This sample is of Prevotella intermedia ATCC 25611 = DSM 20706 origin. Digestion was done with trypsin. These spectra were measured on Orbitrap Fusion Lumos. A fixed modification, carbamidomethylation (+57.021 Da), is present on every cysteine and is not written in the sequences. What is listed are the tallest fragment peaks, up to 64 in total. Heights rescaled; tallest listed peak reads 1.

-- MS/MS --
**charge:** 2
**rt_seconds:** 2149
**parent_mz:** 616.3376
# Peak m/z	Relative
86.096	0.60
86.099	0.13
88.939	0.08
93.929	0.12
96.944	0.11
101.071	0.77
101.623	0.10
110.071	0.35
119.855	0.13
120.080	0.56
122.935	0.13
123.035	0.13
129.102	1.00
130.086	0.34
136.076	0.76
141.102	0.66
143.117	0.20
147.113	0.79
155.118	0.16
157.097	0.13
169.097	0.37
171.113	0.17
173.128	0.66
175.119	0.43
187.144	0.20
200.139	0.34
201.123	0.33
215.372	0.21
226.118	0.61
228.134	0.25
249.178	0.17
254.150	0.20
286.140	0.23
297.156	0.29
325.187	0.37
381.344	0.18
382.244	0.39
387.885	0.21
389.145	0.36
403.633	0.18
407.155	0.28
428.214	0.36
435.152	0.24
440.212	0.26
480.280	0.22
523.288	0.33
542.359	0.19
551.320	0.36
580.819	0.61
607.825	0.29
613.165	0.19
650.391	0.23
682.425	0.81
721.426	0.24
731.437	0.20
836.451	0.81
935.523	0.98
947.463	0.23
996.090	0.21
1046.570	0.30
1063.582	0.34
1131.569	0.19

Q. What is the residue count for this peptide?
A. Residues: 12.

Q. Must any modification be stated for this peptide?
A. No, none to report.

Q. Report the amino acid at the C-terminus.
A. K, that is, lysine.

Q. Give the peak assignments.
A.
immonium Q 101.071
y1-H2O 129.102
y1-NH3 130.086
immonium Y 136.076
a2 141.102
y1 147.113
b2 169.097
VDA internal 286.140
b3 297.156
PQV internal 325.187
PQVD internal 440.212
y4 480.280
y10-H2O++ 523.288
y5 551.320
y11++ 580.819
p-NH3++ 607.825
y6 650.391
y7 721.426
y8 836.451
y9 935.523
y10 1063.582

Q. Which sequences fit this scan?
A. APQVDAVAAYVK, 99%